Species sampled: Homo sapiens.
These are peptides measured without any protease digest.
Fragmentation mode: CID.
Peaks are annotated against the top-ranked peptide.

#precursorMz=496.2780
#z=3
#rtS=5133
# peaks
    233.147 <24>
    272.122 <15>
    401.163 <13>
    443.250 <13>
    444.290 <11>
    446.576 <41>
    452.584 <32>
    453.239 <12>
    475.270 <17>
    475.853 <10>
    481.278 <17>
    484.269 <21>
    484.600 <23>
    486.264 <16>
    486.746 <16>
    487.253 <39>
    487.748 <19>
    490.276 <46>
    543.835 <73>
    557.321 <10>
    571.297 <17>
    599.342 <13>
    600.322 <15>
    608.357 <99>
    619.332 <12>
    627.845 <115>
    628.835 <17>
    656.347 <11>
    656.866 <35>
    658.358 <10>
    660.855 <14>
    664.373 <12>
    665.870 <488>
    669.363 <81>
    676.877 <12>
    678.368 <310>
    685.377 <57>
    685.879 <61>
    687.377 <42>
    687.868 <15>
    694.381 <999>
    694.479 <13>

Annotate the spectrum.
y2 = 233.15; b3 = 272.12; b4 = 401.16; y8++ = 444.29; prec-H2O+++ = 490.28; y10++ = 543.84; b11++ = 571.30; y11++ = 608.36; b12-NH3++ = 619.33; b12++ = 627.85; y12-H2O++ = 656.87; y12++ = 665.87; b13-H2O++ = 669.36; b13++ = 678.37; y13-H2O++ = 685.38; y13-H2O++ 13C = 685.88; y13++ = 694.38

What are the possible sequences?
VGDEAQSKRGILTL
Confidence: very strong, 99%

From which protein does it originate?
Actin, cytoplasmic 2 (ACTG1, P63261), residues 54 to 67 (not unique: other genes encoding it, 5).